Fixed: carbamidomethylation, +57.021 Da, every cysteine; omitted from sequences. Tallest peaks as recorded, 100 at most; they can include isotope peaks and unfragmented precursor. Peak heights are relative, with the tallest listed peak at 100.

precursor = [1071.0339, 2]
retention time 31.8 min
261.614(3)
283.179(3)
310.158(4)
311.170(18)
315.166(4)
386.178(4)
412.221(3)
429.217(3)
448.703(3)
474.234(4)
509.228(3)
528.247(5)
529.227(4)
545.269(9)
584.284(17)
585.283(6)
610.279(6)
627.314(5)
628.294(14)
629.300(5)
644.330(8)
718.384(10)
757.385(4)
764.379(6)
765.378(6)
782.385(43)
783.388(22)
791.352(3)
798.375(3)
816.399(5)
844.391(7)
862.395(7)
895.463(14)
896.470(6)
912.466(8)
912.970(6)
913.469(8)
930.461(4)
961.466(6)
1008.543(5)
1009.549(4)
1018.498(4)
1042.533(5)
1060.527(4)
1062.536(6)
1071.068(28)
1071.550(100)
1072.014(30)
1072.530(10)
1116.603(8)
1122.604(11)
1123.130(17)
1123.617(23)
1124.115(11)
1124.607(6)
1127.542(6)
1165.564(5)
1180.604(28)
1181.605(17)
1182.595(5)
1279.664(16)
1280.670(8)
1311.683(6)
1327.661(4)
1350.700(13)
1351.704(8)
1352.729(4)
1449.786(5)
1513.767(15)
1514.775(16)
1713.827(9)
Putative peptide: TSEPNVYAVGDIIPTPM(ox)LAH (good, 95%)
Molecular formula: C95H149N23O31S
Share of listed intensity explained: 54%
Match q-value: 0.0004
Neutral mass: 2140.053 Da
Specificity: one end was not made by the enzyme
Ion assignments: y5 at 584.284 | y7 at 782.385 | y8 at 895.463 | y9 at 1008.543 | y11 at 1180.604 | y12 at 1279.664 | y13 at 1350.700 | y14 at 1513.767 | y14++ at 757.385 | y17++ at 912.466 | b5 at 529.227 | b6 at 628.294 | b7 at 791.352 | b8 at 862.395 | b9 at 961.466 | b10 at 1018.498 | y7-CH4SO at 718.384 | y7-H2O at 764.379 | y11-CH4SO at 1116.603 | b6-H2O at 610.279 | b8-H2O at 844.391 | precursor-NH3++ at 1062.536 | internal PNV at 311.170 | internal PM(ox)LA at 429.217 | internal PNVY at 474.234 | internal PNVYA at 545.269 | internal PTPM(ox)LA at 627.314 | y5 isotope at 585.283 | b6 isotope at 629.300 | y7-H2O isotope at 765.378 | y7 isotope at 783.388 | y8 isotope at 896.470 | y17++ isotope at 912.970 | y17++ 2nd isotope at 913.469 | y9 isotope at 1009.549 | y11 isotope at 1181.605 | y12 isotope at 1280.670 | y13 isotope at 1351.704 | y14 isotope at 1514.775

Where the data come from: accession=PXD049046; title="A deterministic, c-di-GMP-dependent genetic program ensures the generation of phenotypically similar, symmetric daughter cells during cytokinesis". Biological source: Myxococcus xanthus. The sample: material: cells; treatment: biotin 100 µM and cephalexin 35 µg/ml; time: 4 h; medium: 1% CTT liquid medium; extract: streptavidin enrichment of biotinylated proteins, on-bead tryptic digest. Digestion of the proteins employed trypsin. Instrument: Orbitrap Exploris 480; fragmentation: HCD.